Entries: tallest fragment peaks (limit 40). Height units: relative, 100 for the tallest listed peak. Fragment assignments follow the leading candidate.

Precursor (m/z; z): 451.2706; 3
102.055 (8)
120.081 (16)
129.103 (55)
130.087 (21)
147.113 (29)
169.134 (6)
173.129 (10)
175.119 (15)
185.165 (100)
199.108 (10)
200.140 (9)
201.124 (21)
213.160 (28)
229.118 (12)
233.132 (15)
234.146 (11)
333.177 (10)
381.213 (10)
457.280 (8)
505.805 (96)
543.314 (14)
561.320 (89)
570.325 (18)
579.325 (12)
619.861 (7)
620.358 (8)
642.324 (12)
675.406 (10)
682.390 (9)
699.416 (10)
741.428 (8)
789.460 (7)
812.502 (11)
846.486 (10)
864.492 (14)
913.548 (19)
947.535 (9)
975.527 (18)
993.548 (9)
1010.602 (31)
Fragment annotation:
  147.113 y(1)
  333.177 y(3)
  543.314 y(5)
  699.416 y(6)
  812.502 y(7)
  913.548 y(8)
  457.280 y(8)^2+
  1010.602 y(9)
  505.805 y(9)^2+
  570.325 y(10)^2+
  619.861 y(11)^2+
  213.160 b(2)
  129.103 y(1)-H2O
  130.087 y(1)-NH3
  682.390 y(6)-NH3
  561.320 y(10)-H2O^2+
  185.165 a(2)
  199.108 internal PT
  201.124 internal VE-CO
  229.118 internal VE
  102.055 imm E
  620.358 y(11)^2+ 13C
Assignment: LVEPTLRPLGEK, 99%
Modifications: none; Calculated mass: 1350.7871 Da; Intensity explained: 75%; Backbone bonds with an ion: 9 of 11; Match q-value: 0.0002; Organism: Vibrio cholerae; Observed mass: 1350.790 Da; Order not fixed by the main ion series: P8-L9, G10-E11

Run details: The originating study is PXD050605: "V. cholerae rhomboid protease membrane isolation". The origin of the sample is Vibrio cholerae O1 biovar El Tor str. N16961. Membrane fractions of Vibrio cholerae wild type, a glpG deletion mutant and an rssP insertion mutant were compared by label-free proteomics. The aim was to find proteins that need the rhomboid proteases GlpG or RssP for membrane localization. Sample details: strain: N16961; material: membrane fraction; fraction: gel band 10. The protein sample was treated with trypsin for digestion. Acquired on Orbitrap Fusion Lumos.